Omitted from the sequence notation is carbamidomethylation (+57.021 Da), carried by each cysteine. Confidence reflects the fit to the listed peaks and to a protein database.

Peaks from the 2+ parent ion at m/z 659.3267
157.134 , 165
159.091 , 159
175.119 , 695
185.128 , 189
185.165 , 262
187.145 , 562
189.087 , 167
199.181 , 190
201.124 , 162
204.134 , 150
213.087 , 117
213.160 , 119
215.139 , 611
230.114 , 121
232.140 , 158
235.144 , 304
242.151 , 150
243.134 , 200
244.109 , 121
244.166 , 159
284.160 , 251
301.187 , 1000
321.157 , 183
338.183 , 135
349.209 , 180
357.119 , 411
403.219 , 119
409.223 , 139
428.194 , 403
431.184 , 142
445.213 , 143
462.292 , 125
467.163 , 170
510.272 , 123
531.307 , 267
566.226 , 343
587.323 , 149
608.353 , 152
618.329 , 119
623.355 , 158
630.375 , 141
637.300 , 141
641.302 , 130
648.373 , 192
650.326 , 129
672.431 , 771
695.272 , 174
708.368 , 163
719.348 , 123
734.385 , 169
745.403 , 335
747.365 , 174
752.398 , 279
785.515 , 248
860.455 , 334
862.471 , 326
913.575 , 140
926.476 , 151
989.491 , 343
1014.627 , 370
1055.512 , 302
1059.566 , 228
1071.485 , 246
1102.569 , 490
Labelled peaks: {"y1": 175.119, "y2": 232.140, "y4": 531.307, "y5": 630.375, "y6": 745.403, "y9": 1059.566, "parent-18^2+": 650.326, "Imm-W": 159.091}
Sequence: EESNLDVWLGR (confidence 90%)
Elemental formula: C57H88N16O20 | Theoretical neutral mass: 1316.6361 Da | Precursor mass error: +2.1 ppm | Explained intensity: 14% | Protein: Stress enhanced protein 1, chloroplastic (LOC104220884, A0A1U7W7C2) | Residues: 75-85 | Precursor neutral mass: 1316.639 Da | Residues whose order the peaks leave open: S3-L5, W8-L9

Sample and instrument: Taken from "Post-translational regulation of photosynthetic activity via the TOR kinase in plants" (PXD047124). The sample originates from Nicotiana benthamiana. The protease here was trypsin. Spectra were recorded on Q Exactive using HCD fragmentation.